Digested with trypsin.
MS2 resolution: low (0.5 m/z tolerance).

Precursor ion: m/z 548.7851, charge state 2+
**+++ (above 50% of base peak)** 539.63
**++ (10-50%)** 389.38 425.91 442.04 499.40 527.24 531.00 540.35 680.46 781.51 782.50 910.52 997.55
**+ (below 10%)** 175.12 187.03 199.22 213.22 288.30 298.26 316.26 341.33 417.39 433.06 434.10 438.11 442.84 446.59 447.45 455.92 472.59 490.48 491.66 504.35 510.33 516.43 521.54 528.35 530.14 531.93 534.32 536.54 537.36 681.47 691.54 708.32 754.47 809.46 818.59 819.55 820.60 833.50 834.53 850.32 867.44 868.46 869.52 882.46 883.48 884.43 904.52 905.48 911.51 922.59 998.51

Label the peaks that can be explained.
175.12 (y1), 389.38 (y3), 680.46 (y5), 781.51 (y6), 910.52 (y7), 455.92 (y7++), 997.55 (y8), 499.40 (y8++), 316.26 (b3), 417.39 (b4), 708.32 (b6), 809.46 (b7), 922.59 (b8), 534.32 (y4-H2O), 490.48 (y8-H2O++), 298.26 (b3-H2O), 527.24 (b5-H2O), 904.52 (b8-H2O), 905.48 (b8-NH3), 539.63 (parent-H2O++), 681.47 (y5 13C), 782.50 (y6 13C), 911.51 (y7 13C), 998.51 (y8 13C)

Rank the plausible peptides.
  VSETQYTIR (99%)

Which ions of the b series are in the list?
b3, b4, b6, b7 and b8.

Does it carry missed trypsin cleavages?
The peptide contains none.